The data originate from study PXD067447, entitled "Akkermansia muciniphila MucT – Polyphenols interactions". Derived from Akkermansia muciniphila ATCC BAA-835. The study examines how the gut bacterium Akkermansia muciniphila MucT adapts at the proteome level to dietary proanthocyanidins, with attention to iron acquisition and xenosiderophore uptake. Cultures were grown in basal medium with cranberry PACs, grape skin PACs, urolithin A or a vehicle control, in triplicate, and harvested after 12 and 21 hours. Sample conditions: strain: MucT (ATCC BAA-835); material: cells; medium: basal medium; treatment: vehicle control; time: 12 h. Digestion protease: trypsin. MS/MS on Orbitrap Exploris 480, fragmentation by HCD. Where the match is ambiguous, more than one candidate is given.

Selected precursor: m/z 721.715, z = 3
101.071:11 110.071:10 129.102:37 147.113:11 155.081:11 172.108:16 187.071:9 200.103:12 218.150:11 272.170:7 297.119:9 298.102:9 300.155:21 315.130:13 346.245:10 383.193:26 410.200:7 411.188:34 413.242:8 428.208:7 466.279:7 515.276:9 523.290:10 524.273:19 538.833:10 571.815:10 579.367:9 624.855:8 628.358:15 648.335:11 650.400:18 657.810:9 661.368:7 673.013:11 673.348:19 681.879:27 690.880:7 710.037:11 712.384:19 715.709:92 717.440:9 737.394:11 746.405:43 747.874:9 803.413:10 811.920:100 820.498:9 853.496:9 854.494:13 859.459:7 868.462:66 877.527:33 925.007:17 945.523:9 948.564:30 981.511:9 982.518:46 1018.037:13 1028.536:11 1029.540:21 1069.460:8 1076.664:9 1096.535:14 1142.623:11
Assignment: QADLLMENGDKAGVAALYRK, probability 99%
Calculated monoisotopic mass: 2162.1154 Da | Bond coverage: 16 of 19 | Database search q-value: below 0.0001 | From protein: Transglutaminase-like domain-containing protein (Amuc_0769, B2UQ69) | Position in protein: 623-642 | Species: Akkermansia muciniphila | Precursor neutral mass: 2162.123 Da
Peaks accounted for:
147.11	y1+ +K
466.28	y3+ +YR
579.37	y4+ +L
650.40	y5+ +A
820.50	y7+ +VA
877.53	y8+ +G
948.56	y9+ +A
1076.66	y10+ +K
538.83	y10++
624.86	y12++ +GD
681.88	y13++ +N
746.41	y14++ +E
811.92	y15++ +M
868.46	y16++ +L
925.01	y17++ +L
982.52	y18++ +D
1018.04	y19++ +A
200.10	b2+ +QA
315.13	b3+ +D
129.10	y1-H2O+
737.39	y14-H2O++
803.41	y15-NH3++
859.46	y16-H2O++
297.12	b3-H2O+
298.10	b3-NH3+
410.20	b4-H2O+
411.19	b4-NH3+
523.29	b5-H2O+
524.27	b5-NH3+
1069.46	b10-H2O+
101.07	a1+
172.11	a2+
715.71	p-H2O+++
187.07	int. AD
300.16	int. ADL
413.24	int. ADLL